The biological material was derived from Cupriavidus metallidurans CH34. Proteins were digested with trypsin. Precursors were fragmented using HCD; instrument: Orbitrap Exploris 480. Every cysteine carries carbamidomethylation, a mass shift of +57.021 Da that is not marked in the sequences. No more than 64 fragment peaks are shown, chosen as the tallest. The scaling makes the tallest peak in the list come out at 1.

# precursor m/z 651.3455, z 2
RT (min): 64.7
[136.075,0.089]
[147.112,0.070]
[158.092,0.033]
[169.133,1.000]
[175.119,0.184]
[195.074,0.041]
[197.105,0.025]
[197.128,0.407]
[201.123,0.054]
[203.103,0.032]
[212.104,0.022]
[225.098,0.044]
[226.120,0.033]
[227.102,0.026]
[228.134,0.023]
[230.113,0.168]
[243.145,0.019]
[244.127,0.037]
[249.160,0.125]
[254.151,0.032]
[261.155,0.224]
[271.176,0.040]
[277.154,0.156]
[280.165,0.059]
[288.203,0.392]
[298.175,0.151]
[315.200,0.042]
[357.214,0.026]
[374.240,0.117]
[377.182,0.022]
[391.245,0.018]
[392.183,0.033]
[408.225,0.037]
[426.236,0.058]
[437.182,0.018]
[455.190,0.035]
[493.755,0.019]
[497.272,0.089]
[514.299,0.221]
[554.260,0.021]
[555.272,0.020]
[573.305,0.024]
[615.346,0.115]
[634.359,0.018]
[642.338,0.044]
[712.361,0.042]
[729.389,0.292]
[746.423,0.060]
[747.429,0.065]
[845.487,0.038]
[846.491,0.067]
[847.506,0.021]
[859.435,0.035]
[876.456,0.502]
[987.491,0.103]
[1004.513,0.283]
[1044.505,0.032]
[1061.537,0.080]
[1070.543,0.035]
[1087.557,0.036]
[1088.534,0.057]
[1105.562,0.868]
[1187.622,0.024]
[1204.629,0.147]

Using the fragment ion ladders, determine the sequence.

Given a precursor m/z of 651.3455 and a charge of 2+, the neutral mass equals 1300.676 Da.

Stepping through the y ions from the C-terminus, beginning from water plus a proton (19.018):
y1 175.119: +156.101 = R
y2 288.203: +113.084 = L/I
y4 514.299: +226.096 = a gap that may be E + P (this step gives no order)
y5 615.346: +101.047 = T
y6 729.389: +114.043 = N
y7 876.456: +147.067 = F
y8 1004.513: +128.057 = Q
y9 1105.562: +101.049 = T
y10 1204.629: +99.067 = V
Step from the final y ion to the whole peptide (MH+): 97.05 = P

b series | from N-terminus | start H+ (1.007):
b2 197.128: +196.121 = a gap that may be P + V (this step gives no order)
b3 298.175: +101.047 = T
b4 426.236: +128.061 = Q
b5 573.305: +147.069 = F

Reading, N- to C-terminus: PVTQFNT[gap 226.096]LR (unresolved stretches are given as masses). L is written for L/I.

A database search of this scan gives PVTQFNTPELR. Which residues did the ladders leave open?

- PE: calculated 226.095, observed 226.096
Peptide mass: 1300.678 Da (calculated).

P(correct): 0.99
What each peak is:
158.09	y1-NH3
169.13	a2
175.12	y1
197.13	b2
201.12	internal VT
212.10	internal TQ-H2O
227.10	internal PE
230.11	internal TQ
271.18	y2-NH3
280.17	b3-H2O
288.20	y2
298.18	b3
377.18	internal TQF
408.23	b4-H2O
426.24	b4
493.76	y8-H2O 2+
497.27	y4-NH3
514.30	y4
573.31	b5
615.35	y5
642.34	precursor-H2O 2+
712.36	y6-NH3
729.39	y6
859.44	y7-NH3
876.46	y7
987.49	y8-NH3
1004.51	y8
1087.56	y9-H2O
1088.53	y9-NH3
1105.56	y9
1204.63	y10